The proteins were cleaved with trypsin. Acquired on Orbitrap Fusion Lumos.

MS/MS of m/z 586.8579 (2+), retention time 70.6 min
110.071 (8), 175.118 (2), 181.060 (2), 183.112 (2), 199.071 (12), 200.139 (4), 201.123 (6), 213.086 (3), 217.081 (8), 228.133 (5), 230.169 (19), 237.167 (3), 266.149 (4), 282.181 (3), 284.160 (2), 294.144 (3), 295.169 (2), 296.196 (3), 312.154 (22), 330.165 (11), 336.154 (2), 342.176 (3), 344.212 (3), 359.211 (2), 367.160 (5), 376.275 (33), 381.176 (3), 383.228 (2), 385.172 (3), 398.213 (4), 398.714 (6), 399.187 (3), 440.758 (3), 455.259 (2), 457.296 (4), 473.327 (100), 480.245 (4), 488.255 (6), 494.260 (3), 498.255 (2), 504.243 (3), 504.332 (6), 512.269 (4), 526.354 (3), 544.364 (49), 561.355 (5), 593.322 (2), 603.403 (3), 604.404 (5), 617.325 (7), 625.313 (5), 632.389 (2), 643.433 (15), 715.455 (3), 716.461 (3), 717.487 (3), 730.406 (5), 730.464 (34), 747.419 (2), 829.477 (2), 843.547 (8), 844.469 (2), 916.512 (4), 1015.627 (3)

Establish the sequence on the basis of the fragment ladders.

Since the precursor at m/z 586.8579 has charge 2+, its neutral mass is 1171.701 Da.

The y series goes from the C-terminus, and its starting value is water plus a proton (19.018):
y1 376.275: +357.257 = K(+229.16)
y2 473.327: +97.052 = P
y3 544.364: +71.037 = A
y4 643.433: +99.069 = V
y5 730.464: +87.031 = S
y6 843.547: +113.083 = L/I
What is left from the last y ion to MH+: 329.16 = a gap, not read here

b ladder, read from the N-terminal end, beginning with a proton (1.007):
b2 217.081: +216.074 = possibly D + T, or E + S (order not shown)
b3 330.165: +113.084 = L/I

These steps get as far as <216.074>LLSVAPK[+229.1629], leaving the gaps open. Any L could be I.

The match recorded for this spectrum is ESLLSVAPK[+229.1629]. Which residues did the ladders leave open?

The gap of 216.074 is ES, calculated 216.075.
Peptide mass: 1171.702 Da (calculated).

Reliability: almost certain, 99%
Assigned peaks: y1 (376.275), y2 (473.327), y3 (544.364), y4 (643.433), y5 (730.464), y6 (843.547), b2 (217.081), b3 (330.165), y3-H2O (526.354), b2-H2O (199.071), b3-H2O (312.154), b5-H2O (512.269), int. SL-H2O (183.112), int. SL (201.123), whole tag (230.169)